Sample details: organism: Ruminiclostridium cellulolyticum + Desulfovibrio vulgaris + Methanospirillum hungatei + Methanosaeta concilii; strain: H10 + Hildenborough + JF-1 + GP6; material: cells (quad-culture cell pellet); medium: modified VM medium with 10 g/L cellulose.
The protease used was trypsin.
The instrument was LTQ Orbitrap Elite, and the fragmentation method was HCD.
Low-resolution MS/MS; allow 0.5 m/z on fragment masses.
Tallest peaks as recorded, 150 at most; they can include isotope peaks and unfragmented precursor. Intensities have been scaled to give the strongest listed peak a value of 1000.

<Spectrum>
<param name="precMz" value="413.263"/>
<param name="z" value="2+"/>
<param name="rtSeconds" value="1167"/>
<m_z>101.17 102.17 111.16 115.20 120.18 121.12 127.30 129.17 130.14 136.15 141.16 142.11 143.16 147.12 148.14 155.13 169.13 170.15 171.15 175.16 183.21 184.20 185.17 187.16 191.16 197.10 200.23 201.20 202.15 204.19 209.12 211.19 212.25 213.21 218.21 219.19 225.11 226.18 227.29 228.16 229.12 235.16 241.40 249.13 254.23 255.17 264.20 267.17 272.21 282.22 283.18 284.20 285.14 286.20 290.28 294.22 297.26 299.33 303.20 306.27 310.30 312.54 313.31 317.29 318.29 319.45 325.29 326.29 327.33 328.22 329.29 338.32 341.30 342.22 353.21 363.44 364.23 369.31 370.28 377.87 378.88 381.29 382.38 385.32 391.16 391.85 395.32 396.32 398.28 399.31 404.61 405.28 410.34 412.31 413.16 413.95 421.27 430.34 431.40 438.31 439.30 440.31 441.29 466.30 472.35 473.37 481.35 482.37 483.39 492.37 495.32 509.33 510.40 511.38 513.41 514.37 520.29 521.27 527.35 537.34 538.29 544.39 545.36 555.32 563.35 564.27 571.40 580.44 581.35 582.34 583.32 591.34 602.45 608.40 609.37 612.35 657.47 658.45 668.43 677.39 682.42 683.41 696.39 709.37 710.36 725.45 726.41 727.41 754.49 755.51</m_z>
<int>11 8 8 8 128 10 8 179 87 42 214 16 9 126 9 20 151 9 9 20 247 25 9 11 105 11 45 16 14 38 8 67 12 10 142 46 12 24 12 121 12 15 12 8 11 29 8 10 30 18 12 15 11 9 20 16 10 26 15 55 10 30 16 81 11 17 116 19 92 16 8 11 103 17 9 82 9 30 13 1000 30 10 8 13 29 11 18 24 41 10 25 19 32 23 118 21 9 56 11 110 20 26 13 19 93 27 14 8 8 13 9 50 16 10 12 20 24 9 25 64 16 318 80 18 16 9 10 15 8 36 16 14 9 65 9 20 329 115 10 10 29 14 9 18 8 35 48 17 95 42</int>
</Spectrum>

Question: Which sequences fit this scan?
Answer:
1) APINLVAK (0.99)

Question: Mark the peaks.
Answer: 129.17 -> y1-H2O | 141.16 -> a2 | 147.12 -> y1 | 169.13 -> b2 | 200.23 -> y2-H2O | 218.21 -> y2 | 299.33 -> y3-H2O | 317.29 -> y3 | 377.87 -> y7²⁺ | 396.32 -> b4 | 430.34 -> y4 | 431.40 -> y4 iso1 | 509.33 -> b5 | 510.40 -> b5 iso1 | 527.35 -> y5-NH3 | 544.39 -> y5 | 545.36 -> y5 iso1 | 608.40 -> b6 | 609.37 -> b6 iso1 | 657.47 -> y6 | 658.45 -> y6 iso1 | 754.49 -> y7 | 755.51 -> y7 iso1

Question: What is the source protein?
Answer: Cellulosome anchoring protein cohesin region (Ccel_1543, B8I269, Ruminiclostridium cellulolyticum), residues 319 to 326.

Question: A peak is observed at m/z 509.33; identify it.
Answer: m/z 509.33 is labelled b5, which refers to the first 5 residues (APINL), charge 1+.

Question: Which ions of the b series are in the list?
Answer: b2, b4, b5 and b6.